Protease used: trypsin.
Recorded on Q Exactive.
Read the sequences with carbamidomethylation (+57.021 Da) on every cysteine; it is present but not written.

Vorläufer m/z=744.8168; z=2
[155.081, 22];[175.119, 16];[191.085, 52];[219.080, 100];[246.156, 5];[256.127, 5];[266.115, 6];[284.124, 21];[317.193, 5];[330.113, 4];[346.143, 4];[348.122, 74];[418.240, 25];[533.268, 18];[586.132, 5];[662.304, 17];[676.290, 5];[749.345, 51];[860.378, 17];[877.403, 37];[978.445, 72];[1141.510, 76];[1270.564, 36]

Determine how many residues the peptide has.
Residue count: 13.

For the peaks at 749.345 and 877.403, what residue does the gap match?
The match is glutamine (Q): gap 128.058, residue mass 128.059.

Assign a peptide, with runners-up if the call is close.
M[Oxidation]AEYTQSEDTAAR
Match confidence: 99%

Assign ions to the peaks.
  155.081 b2-CH4SO
  175.119 y1
  191.085 a2
  219.080 b2
  246.156 y2
  284.124 b3-CH4SO
  317.193 y3
  330.113 b3-H2O
  348.122 b3
  418.240 y4
  533.268 y5
  662.304 y6
  676.290 b6-CH4SO
  749.345 y7
  860.378 y8-NH3
  877.403 y8
  978.445 y9
  1141.510 y10
  1270.564 y11